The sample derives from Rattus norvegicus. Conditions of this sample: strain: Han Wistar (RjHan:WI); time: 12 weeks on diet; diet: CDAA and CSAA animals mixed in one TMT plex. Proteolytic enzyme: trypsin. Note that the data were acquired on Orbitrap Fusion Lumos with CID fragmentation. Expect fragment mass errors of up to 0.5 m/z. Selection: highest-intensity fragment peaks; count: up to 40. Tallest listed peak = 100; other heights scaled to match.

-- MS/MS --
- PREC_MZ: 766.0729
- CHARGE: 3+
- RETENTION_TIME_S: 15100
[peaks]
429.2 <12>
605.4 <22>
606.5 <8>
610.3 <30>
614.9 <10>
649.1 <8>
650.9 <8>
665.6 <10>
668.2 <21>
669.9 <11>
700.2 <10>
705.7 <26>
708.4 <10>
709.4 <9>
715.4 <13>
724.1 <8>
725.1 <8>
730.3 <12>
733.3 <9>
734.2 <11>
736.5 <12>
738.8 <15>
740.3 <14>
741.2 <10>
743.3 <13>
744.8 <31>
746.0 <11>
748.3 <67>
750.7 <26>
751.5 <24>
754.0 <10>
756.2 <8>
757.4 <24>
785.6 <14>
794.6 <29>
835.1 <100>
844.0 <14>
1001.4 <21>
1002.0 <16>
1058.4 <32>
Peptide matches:
1. [TMT6plex]-GTQLLLDAC[Carbamidomethyl]VEASVPAFIY (uncertain)
Precursor neutral mass: 2295.197 Da
Peak identities: [(610.3, "y5"), (650.9, "b10^2"), (715.4, "b11^2"), (785.6, "b13-H2O^2"), (794.6, "b13^2"), (835.1, "b14-H2O^2"), (844.0, "b14^2"), (1001.4, "b17^2"), (1058.4, "b18^2")]